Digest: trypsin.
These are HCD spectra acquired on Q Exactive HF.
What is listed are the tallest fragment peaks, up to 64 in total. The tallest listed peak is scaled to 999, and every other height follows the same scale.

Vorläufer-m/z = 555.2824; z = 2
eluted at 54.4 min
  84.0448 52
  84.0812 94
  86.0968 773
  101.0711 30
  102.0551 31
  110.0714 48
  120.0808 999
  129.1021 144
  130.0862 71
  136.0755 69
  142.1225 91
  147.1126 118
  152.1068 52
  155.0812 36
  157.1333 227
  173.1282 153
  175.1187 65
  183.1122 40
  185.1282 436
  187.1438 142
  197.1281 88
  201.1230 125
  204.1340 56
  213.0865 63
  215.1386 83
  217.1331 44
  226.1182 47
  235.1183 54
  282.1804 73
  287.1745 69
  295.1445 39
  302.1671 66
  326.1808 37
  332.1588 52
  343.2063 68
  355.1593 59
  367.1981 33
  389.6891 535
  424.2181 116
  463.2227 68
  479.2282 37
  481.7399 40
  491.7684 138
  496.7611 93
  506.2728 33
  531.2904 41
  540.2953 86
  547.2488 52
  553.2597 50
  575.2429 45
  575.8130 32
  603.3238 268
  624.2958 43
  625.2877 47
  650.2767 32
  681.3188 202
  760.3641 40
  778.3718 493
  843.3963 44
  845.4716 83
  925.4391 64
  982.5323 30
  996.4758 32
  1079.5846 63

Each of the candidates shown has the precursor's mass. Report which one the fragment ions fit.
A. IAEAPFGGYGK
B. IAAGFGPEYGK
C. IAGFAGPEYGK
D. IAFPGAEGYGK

It is D, IAFPGAEGYGK.

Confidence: 90%
Other candidates: LAFPGAEGYGK | 10%
Peak assignments for the first candidate: 120.0808 imm F | 86.0968 imm L/I | 389.6891 y8++ | 778.3718 y8 | 185.1282 b2 | 157.1333 a2 | 681.3188 y7 | 129.1021 y1-H2O | 147.1126 y1 | 424.2181 y4 | 84.0812 imm K-NH3 | 130.0862 y1-NH3 | 136.0755 imm Y | 463.2227 y9++ | 925.4391 y9 | 355.1593 PGAE internal | 204.1340 y2 | 332.1588 y7-H2O++ | 84.0448 imm E-H2O | 553.2597 y5 | 226.1182 PGA internal | 575.2429 PGAEGY internal | 624.2958 y6 | 760.3641 y8-H2O | 155.0812 PG internal | 367.1981 y3 | 996.4758 y10 | 102.0551 imm E